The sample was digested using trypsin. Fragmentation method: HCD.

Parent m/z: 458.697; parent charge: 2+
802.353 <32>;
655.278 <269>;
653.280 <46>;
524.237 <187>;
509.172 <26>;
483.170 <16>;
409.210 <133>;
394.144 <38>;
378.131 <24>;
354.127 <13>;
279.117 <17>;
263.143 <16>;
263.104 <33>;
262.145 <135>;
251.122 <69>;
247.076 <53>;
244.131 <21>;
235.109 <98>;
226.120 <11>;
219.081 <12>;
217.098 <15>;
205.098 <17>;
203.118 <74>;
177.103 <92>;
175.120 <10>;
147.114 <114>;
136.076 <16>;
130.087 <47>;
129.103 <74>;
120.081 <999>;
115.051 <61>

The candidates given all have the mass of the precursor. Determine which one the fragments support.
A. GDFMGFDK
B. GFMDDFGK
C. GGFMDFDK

Answer: C

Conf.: 0.99
Identified fragments: b2 at 115.051 | imm. F at 120.081 | y1-H2O at 129.103 | y1-NH3 at 130.087 | y1 at 147.114 | GF-CO internal at 177.103 | GF internal at 205.098 | MD-CO internal at 219.081 | DF-CO internal at 235.109 | y2-H2O at 244.131 | MD internal at 247.076 | FM-CO internal at 251.122 | DF internal at 263.104 | FM internal at 279.117 | DFD internal at 378.131 | FMD internal at 394.144 | y3 at 409.210 | MDFD internal at 509.172 | y4 at 524.237 | y5 at 655.278 | y6 at 802.353